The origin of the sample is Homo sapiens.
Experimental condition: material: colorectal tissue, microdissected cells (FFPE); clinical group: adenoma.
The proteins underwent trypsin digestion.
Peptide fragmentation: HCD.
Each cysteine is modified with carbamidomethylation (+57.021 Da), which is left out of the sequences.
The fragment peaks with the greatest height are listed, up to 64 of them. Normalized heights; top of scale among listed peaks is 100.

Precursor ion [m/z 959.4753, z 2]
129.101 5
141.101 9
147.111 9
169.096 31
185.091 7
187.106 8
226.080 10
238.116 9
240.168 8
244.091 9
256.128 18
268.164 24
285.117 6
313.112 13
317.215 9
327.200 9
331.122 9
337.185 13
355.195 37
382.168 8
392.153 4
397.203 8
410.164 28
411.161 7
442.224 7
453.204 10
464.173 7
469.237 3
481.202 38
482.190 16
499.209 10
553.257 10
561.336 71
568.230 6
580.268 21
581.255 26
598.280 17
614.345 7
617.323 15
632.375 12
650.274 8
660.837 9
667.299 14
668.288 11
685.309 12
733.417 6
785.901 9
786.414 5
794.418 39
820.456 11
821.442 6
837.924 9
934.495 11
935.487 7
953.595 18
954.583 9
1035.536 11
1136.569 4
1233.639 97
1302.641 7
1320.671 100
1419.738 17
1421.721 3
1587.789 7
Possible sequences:
1. ENSPAVSPTTNSTAPFGLK (prob. 99%)
PTMs: none; Calculated mass: 1916.9480 Da; Precursor error: -6.2 ppm; Matched intensity: 81%; Bond coverage: 13 of 18; Protein: Leucine-rich repeat and calponin homology domain-containing protein 1 (LRCH1, Q9Y2L9); Position in protein: 530-548; Taxon: Homo sapiens; Neutral mass: 1916.936 Da; Order not shown by the fragments: E1-N2, P4-A5, P8-T9, P15-F16, G17-L18
Labelled peaks: 129.101 (y_1-H2O); 141.101 (internal PA-CO); 147.111 (y_1); 169.096 (internal PA); 185.091 (internal SP); 187.106 (internal VS); 226.080 (b_2-H2O); 238.116 (internal SPA-H2O); 244.091 (b_2); 256.128 (internal SPA); 268.164 (internal PAV); 313.112 (b_3-H2O); 317.215 (y_3); 331.122 (b_3); 355.195 (internal SPAV); 410.164 (b_4-H2O); 481.202 (b_5-H2O); 482.190 (b_5-NH3); 499.209 (b_5); 561.336 (y_5); 580.268 (b_6-H2O); 581.255 (b_6-NH3); 598.280 (b_6); 617.323 (y_12++); 632.375 (y_6); 660.837 (y_13++); 667.299 (b_7-H2O); 668.288 (b_7-NH3); 685.309 (b_7); 733.417 (y_7); 785.901 (y_16-NH3++); 794.418 (y_16++); 820.456 (y_8); 837.924 (y_17++); 934.495 (y_9); 1035.536 (y_10); 1233.639 (y_12); 1320.671 (y_13); 1419.738 (y_14)